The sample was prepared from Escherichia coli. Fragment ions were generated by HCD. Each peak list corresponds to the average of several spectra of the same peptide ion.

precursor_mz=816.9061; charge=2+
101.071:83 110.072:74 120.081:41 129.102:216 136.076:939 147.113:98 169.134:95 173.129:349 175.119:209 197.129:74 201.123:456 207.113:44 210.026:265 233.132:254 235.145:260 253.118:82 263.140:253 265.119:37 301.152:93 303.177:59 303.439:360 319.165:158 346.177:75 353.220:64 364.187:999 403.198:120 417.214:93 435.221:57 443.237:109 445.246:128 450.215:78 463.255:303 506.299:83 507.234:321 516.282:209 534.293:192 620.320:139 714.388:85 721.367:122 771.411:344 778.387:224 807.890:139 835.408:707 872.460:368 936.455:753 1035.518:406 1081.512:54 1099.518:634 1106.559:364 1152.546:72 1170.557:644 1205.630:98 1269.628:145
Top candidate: SIYVAYTGGTIGM(ox)QR - very strong
Chemical formula: C71H113N19O23S; Matched intensity: 82%; Cleavages seen: 13 of 14; Protein: L-asparaginase 1 (ansA, P0A962); Taxon: Escherichia coli
Assignments: 364.187 is b3, 136.076 is imm. Y, 936.455 is y9, 835.408 is y8, 1170.557 is y11, 1099.518 is y10, 201.123 is b2, 1035.518 is y10-CH4SO, 872.460 is y9-CH4SO, 1106.559 is y11-CH4SO, 173.129 is a2, 771.411 is y8-CH4SO, 507.234 is y4, 463.255 is b4, 235.145 is int(YV-CO), 263.140 is int(YV), 778.387 is y7, 175.119 is y1, 516.282 is b5-H2O, 534.293 is b5, 1269.628 is y12, 620.320 is y5, 445.246 is b4-H2O, 721.367 is y6, 443.237 is y4-CH4SO, 1205.630 is y12-CH4SO, 714.388 is y7-CH4SO, 506.299 is a5, 101.071 is imm. Q, 450.215 is y3, 346.177 is b3-H2O, 1152.546 is y11-H2O, 303.177 is y2, 435.221 is int(VAYT), 1081.512 is y10-H2O, 265.119 is int(YT)